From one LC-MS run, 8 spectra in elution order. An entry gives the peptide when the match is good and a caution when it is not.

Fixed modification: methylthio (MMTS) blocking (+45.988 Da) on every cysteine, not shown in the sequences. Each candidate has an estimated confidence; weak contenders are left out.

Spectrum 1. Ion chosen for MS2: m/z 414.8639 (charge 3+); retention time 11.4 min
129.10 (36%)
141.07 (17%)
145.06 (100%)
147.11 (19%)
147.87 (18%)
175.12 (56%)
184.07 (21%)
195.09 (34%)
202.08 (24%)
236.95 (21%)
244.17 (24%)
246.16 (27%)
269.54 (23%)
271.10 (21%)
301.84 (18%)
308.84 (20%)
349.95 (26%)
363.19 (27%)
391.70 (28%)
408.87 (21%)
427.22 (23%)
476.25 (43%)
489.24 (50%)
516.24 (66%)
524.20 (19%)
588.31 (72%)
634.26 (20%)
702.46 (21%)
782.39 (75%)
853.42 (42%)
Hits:
1. SGGSTAGHVN[+0.9840]QAR, 0.55
2. SGGSTAGHVNQ[+0.9840]AR, 0.45
Localization is not certain.
Explained peaks, taking the likeliest candidate: y_1 +R at 175.12; y_2 +A at 246.16; y_4 +N[+0.9840]Q at 489.24; y_5 +V at 588.31; y_6²⁺ +H at 363.19; y_7 +G at 782.39; y_7²⁺ at 391.70; y_8 +A at 853.42; y_8²⁺ at 427.22; b_2 +SG at 145.06; b_3 +G at 202.08; b_3-H2O at 184.07; b_4-H2O at 271.10; GH internal at 195.09

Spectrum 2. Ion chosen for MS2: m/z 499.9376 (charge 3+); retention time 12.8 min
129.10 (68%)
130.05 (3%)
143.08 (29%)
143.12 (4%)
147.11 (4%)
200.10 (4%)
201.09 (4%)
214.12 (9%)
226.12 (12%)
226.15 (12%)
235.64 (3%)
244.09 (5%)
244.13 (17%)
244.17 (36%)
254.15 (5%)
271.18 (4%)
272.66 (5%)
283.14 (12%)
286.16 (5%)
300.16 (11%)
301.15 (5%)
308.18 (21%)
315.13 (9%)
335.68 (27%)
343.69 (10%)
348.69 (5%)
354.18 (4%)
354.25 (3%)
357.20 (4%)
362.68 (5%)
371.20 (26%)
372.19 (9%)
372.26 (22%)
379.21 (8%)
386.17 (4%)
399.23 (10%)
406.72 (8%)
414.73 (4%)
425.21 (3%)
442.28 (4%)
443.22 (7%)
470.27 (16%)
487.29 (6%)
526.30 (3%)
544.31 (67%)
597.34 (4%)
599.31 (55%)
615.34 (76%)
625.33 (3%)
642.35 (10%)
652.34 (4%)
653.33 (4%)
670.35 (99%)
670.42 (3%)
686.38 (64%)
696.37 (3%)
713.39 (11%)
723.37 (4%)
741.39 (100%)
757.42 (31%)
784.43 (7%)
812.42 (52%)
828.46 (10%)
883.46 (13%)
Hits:
1. K[+14.0157]QQAEAAAAAGDKPK, 0.90
Explained peaks: y_1 +K at 147.11; y_2 +P at 244.17; y_3 +K at 372.26; y_4 +D at 487.29; y_5 +G at 544.31; y_5²⁺ at 272.66; y_6 +A at 615.34; y_6²⁺ at 308.18; y_7 +A at 686.38; y_7²⁺ at 343.69; y_8 +A at 757.42; y_8²⁺ at 379.21; y_9 +A at 828.46; y_9²⁺ at 414.73; b_2 +K[+14.0157]Q at 271.18; b_3 +Q at 399.23; b_4 +A at 470.27; b_4²⁺ at 235.64; b_5 +E at 599.31; b_5²⁺ at 300.16; b_6 +A at 670.35; b_6²⁺ at 335.68; b_7 +A at 741.39; b_7²⁺ at 371.20; b_8 +A at 812.42; b_8²⁺ at 406.72; b_9 +A at 883.46; y_1-H2O at 129.10; y_2-H2O at 226.15; y_3-H2O at 354.25; y_5-H2O at 526.30; y_6-H2O at 597.34; b_2-NH3 at 254.15; b_6-H2O at 652.34; b_6-NH3 at 653.33; b_7-H2O at 723.37; b_7-NH3²⁺ at 362.68; a_4 at 442.28; a_6 at 642.35; a_7 at 713.39; a_8 at 784.43; AA internal at 143.08; QA internal at 200.10; AE internal at 201.09; AAA internal at 214.12; AGD internal at 244.09; DK internal at 244.13; GDK internal at 301.15; AAGD internal at 315.13; AGDK internal at 372.19

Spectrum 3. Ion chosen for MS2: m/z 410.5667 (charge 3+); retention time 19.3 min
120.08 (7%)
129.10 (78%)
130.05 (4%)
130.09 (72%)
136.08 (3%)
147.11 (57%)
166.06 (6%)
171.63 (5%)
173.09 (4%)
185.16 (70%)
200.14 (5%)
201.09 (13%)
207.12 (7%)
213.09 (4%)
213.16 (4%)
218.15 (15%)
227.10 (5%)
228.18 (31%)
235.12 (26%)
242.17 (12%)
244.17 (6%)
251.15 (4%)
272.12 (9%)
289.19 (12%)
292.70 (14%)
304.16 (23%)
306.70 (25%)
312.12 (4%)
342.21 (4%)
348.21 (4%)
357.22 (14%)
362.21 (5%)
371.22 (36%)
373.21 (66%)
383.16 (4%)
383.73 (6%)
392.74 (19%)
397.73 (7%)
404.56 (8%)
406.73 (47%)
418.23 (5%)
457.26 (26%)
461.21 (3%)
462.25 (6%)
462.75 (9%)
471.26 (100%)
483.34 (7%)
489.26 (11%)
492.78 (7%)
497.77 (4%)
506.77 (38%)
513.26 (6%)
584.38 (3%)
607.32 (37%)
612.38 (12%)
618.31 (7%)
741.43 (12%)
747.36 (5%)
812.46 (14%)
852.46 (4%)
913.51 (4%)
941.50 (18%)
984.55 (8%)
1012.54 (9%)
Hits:
1. R[+14.0157]KALEEAEAAK, 0.50
2. RK[+14.0157]ALEEAEAAK, 0.40
3. none of these, 0.10
Localization is not certain.
Explained peaks, taking the likeliest candidate: y_1 +K at 147.11; y_2 +A at 218.15; y_3 +A at 289.19; y_4 +E at 418.23; y_5 +A at 489.26; y_6 +E at 618.31; y_7 +E at 747.36; b_4 at 483.34; b_4²⁺ at 242.17; b_5 +E at 612.38; b_5²⁺ at 306.70; b_6 +E at 741.43; b_6²⁺ at 371.22; b_7 +A at 812.46; b_7²⁺ at 406.73; b_8 +E at 941.50; b_8²⁺ at 471.26; b_9 +A at 1012.54; b_9²⁺ at 506.77; y_1-H2O at 129.10; y_1-NH3 at 130.09; y_2-H2O at 200.14; b_6-H2O²⁺ at 362.21; b_7-H2O²⁺ at 397.73; b_8-H2O²⁺ at 462.25; b_9-H2O²⁺ at 497.77; a_5 at 584.38; a_8 at 913.51; a_9 at 984.55; precursor-H2O³⁺ at 404.56; EA-CO internal at 173.09; EA internal at 201.09; AEA internal at 272.12

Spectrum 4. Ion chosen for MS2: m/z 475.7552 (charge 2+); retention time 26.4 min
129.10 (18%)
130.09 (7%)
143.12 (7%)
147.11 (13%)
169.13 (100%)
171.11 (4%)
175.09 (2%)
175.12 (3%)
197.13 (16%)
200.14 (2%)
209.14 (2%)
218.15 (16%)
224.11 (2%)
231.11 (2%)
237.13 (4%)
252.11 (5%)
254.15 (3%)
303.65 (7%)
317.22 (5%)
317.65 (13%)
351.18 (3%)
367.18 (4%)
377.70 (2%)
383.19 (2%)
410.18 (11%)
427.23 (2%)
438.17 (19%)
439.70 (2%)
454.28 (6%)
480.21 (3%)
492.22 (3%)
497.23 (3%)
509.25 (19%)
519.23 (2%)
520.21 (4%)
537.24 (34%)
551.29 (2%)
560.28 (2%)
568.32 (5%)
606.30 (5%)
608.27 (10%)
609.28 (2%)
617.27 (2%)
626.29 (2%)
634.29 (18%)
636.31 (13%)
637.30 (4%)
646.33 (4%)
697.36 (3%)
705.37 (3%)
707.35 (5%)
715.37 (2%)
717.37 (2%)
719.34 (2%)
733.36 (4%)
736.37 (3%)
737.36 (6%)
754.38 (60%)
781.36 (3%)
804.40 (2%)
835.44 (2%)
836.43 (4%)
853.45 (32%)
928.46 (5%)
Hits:
1. PVGENHVAK, 0.99
Explained peaks: y_1 +K at 147.11; y_2 +A at 218.15; y_3 +V at 317.22; y_4 +H at 454.28; y_5 +N at 568.32; y_6 +E at 697.36; y_7 +G at 754.38; y_7²⁺ at 377.70; y_8 +V at 853.45; y_8²⁺ at 427.23; b_2 +PV at 197.13; b_3 +G at 254.15; b_4 +E at 383.19; b_5 +N at 497.23; b_6 +H at 634.29; b_6²⁺ at 317.65; b_7 +V at 733.36; b_7²⁺ at 367.18; b_8 +A at 804.40; y_1-H2O at 129.10; y_1-NH3 at 130.09; y_2-H2O at 200.14; y_5-NH3 at 551.29; y_7-H2O at 736.37; y_7-NH3 at 737.36; y_8-H2O at 835.44; y_8-NH3 at 836.43; b_5-NH3 at 480.21; b_6-NH3 at 617.27; a_2 at 169.13; a_6 at 606.30; a_7 at 705.37; VA-CO internal at 143.12; VA internal at 171.11; HV-CO internal at 209.14; NH-CO internal at 224.11; HV internal at 237.13; NH internal at 252.11; NHV internal at 351.18; GENH internal at 438.17

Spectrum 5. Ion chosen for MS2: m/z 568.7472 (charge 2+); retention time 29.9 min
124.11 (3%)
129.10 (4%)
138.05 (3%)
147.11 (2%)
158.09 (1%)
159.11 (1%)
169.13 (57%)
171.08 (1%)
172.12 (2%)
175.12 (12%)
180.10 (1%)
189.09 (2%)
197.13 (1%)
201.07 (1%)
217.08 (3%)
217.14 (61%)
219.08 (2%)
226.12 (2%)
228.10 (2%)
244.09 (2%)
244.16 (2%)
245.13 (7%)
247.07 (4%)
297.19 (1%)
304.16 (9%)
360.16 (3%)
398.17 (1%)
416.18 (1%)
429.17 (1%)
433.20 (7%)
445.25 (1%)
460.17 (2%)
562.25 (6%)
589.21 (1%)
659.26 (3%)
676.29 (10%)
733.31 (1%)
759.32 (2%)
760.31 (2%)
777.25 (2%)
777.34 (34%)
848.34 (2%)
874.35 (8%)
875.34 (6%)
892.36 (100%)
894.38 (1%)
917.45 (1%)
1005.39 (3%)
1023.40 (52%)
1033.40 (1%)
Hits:
1. IMDTNEEER, 0.99
Explained peaks: y_1 +R at 175.12; y_2 +E at 304.16; y_3 +E at 433.20; y_4 +E at 562.25; y_5 +N at 676.29; y_6 +T at 777.34; y_7 +D at 892.36; y_8 +M at 1023.40; b_2 +IM at 245.13; b_3 +D at 360.16; y_1-NH3 at 158.09; y_3-NH3 at 416.18; y_5-NH3 at 659.26; y_6-H2O at 759.32; y_6-NH3 at 760.31; y_7-H2O at 874.35; y_7-NH3 at 875.34; y_8-H2O at 1005.39; a_2 at 217.14; DT-CO internal at 189.09; DT internal at 217.08; MD-CO internal at 219.08; NE internal at 244.09; MD internal at 247.07; DTNE internal at 460.17

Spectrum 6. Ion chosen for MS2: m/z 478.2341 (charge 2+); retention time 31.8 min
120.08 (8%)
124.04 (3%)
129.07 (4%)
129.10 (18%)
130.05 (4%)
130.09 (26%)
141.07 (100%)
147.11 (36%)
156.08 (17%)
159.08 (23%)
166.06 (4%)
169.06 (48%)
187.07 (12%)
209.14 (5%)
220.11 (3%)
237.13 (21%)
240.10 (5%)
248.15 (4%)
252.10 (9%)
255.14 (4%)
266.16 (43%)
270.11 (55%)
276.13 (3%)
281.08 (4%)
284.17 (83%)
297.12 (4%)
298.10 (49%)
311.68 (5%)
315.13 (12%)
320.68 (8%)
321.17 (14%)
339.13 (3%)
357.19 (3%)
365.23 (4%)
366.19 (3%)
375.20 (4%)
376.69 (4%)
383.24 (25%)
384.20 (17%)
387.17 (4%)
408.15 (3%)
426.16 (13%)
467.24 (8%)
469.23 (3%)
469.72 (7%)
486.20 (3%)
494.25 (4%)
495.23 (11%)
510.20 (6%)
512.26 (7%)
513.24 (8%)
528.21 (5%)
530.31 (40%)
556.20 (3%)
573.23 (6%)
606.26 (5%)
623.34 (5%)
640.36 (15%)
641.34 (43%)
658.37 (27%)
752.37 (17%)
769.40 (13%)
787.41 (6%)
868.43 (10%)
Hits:
1. D[-18.0106]AEQFVHK, 0.70
2. DAE[-18.0106]QFVHK, 0.20
Localization is not certain.
Explained peaks, taking the likeliest candidate: y_1 +K at 147.11; y_2 +H at 284.17; y_3 +V at 383.24; y_4 +F at 530.31; y_5 +Q at 658.37; y_6 +E at 787.41; b_2 +D[-18.0106]A at 169.06; b_3 +E at 298.10; b_4 +Q at 426.16; b_5 +F at 573.23; y_1-H2O at 129.10; y_1-NH3 at 130.09; y_2-H2O at 266.16; y_3-H2O at 365.23; y_5-NH3 at 641.34; y_5-NH3²⁺ at 321.17; y_6-H2O at 769.40; b_4-H2O at 408.15; b_5-NH3 at 556.20; a_2 at 141.07; a_3 at 270.11; precursor-H2O²⁺ at 469.23; precursor-NH3²⁺ at 469.72; VH-CO internal at 209.14; VH internal at 237.13; QF internal at 276.13; QFV internal at 375.20; FVH internal at 384.20; QFVH internal at 512.26; imm(F) at 120.08

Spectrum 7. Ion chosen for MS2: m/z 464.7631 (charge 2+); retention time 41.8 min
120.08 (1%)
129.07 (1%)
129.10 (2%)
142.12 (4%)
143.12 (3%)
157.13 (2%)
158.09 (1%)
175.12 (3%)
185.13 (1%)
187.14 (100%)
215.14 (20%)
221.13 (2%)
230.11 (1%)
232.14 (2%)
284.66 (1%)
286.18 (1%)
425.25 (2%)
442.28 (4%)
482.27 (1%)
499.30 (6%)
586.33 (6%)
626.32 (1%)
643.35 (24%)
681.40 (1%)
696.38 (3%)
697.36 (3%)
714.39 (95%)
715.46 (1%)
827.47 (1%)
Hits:
1. TIAGSGPLGR, 0.99
Explained peaks: y_1 +R at 175.12; y_2 +G at 232.14; y_4 +PL at 442.28; y_5 +G at 499.30; y_6 +S at 586.33; y_7 +G at 643.35; y_8 +A at 714.39; y_9 +I at 827.47; b_2 +TI at 215.14; b_3 +A at 286.18; y_1-NH3 at 158.09; y_4-NH3 at 425.25; y_5-NH3 at 482.27; y_6-H2O²⁺ at 284.66; y_7-NH3 at 626.32; y_8-H2O at 696.38; y_8-NH3 at 697.36; a_2 at 187.14; AG internal at 129.07; IA-CO internal at 157.13; IA internal at 185.13

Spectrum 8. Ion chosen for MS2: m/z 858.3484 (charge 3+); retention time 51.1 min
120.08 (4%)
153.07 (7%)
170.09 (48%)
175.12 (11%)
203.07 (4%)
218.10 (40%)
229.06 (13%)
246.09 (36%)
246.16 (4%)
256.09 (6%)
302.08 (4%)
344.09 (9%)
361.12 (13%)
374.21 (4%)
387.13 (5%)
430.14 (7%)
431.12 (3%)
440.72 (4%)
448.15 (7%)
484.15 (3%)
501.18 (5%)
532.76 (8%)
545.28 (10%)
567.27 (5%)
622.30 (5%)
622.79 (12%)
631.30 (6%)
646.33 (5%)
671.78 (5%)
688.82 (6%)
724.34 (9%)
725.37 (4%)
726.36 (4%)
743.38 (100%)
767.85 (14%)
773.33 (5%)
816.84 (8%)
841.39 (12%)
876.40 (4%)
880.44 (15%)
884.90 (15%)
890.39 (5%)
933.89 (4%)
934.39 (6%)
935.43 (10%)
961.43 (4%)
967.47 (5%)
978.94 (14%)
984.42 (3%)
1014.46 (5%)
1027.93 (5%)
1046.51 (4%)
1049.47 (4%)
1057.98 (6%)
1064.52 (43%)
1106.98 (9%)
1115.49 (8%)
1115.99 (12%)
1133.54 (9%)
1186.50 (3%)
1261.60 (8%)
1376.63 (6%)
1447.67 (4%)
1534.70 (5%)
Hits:
1. NMDSASTSFSADQS[+79.9663]PSHPTGNQAR, 0.99
Explained peaks: y_1 +R at 175.12; y_2 +A at 246.16; y_3 +Q at 374.21; y_5 +GN at 545.28; y_6 +T at 646.33; y_7 +P at 743.38; y_8 +H at 880.44; y_8²⁺ at 440.72; y_9 +S at 967.47; y_10 +P at 1064.52; y_10²⁺ at 532.76; y_14²⁺ at 773.33; y_15²⁺ +S at 816.84; y_17²⁺ +SF at 933.89; y_18²⁺ +T at 984.42; y_19²⁺ +S at 1027.93; b_2 +NM at 246.09; b_3 +D at 361.12; b_4 +S at 448.15; y_7-H2O at 725.37; y_7-NH3 at 726.36; y_10-H2O at 1046.51; y_11-H3PO4 at 1133.54; y_11-H3PO4²⁺ at 567.27; y_12-H3PO4 at 1261.60; y_12-H3PO4²⁺ at 631.30; y_12-NH3²⁺ at 671.78; y_13-H3PO4 at 1376.63; y_13-H3PO4²⁺ at 688.82; y_14-H3PO4 at 1447.67; y_14-H3PO4²⁺ at 724.34; y_15-H3PO4 at 1534.70; y_15-H3PO4²⁺ at 767.85; y_16-H3PO4²⁺ at 841.39; y_17-H3PO4²⁺ at 884.90; y_18-H3PO4²⁺ at 935.43; y_19-H3PO4²⁺ at 978.94; y_20-H3PO4²⁺ at 1014.46; y_21-H3PO4²⁺ at 1057.98; y_22-H3PO4²⁺ at 1115.49; b_2-NH3 at 229.06; b_3-NH3 at 344.09; b_4-H2O at 430.14; b_4-NH3 at 431.12; b_5-H2O at 501.18; a_2 at 218.10; DS internal at 203.07; imm(F) at 120.08; y_17²⁺ 13C at 934.39; y_22-H3PO4²⁺ 13C at 1115.99

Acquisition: Organism of origin: Marchantia polymorpha. Protease: trypsin. Spectra from Orbitrap Exploris 480, fragmentation method HCD.